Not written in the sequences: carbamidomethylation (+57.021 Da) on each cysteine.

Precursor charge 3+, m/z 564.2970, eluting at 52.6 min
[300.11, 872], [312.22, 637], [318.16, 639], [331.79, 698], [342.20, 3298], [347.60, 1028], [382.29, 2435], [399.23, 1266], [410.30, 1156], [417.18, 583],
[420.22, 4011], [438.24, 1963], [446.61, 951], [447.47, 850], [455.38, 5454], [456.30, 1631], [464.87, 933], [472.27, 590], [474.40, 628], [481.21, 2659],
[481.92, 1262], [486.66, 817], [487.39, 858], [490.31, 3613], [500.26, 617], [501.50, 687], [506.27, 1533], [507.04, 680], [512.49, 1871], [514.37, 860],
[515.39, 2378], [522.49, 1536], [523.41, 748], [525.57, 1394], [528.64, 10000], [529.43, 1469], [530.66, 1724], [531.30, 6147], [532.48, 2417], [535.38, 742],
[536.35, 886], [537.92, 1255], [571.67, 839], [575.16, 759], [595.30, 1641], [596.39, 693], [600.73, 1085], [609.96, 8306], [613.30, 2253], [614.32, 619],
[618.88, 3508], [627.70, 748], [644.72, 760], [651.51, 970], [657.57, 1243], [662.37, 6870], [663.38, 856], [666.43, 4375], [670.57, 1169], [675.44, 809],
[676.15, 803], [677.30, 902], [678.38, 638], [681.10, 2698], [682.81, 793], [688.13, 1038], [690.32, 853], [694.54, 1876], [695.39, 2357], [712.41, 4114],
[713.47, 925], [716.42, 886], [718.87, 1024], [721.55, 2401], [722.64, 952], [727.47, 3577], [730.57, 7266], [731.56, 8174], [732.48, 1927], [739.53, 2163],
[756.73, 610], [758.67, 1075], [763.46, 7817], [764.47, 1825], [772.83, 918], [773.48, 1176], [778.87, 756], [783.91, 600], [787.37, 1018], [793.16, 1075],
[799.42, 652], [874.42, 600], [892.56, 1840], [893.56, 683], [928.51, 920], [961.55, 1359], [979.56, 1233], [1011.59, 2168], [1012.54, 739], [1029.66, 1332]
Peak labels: 420.22 is y3 | 662.37 is y5 | 331.79 is y5++ | 763.46 is y6 | 892.56 is y7 | 979.56 is y8 | 490.31 is y8++ | 618.88 is y11++ | 675.44 is y12++ | 739.53 is y13++ | 342.20 is b3 | 455.38 is b4 | 613.30 is b6 | 712.41 is b7 | 799.42 is b8 | 928.51 is b9 | 464.87 is b9++ | 515.39 is b10++ | 716.42 is b13++ | 772.83 is b14++ | 874.42 is y7-H2O | 595.30 is b6-H2O | 456.30 is b4 M+1 | 614.32 is b6 M+1 | 663.38 is y5 M+1 | 713.47 is b7 M+1 | 764.47 is y6 M+1 | 893.56 is y7 M+1
Call: VNQIGTVSETLECIK
How sure: confident
Other candidates: none close
Molecular formula: C71H123N19O26S | Calculated mass: 1689.8607 Da | Precursor mass error: +5.0 ppm | Share of listed intensity explained: 34% | Backbone bonds with an ion: 11 of 14 | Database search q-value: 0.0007

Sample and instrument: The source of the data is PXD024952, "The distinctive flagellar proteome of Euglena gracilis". The sample analysed here came from Euglena gracilis. Proteomic study of the flagella and pellicle of the photosynthetic protist Euglena gracilis. Isolated flagellar and pellicle fractions were each compared with whole cell lysate, three replicates each, to find proteins enriched in each fraction. Sample details: strain: Z1; medium: Hutner's medium; material: flagellar fraction. Protease used: trypsin. Spectra were recorded on LTQ Orbitrap Velos using CID fragmentation. Expect fragment mass errors of up to 0.5 m/z.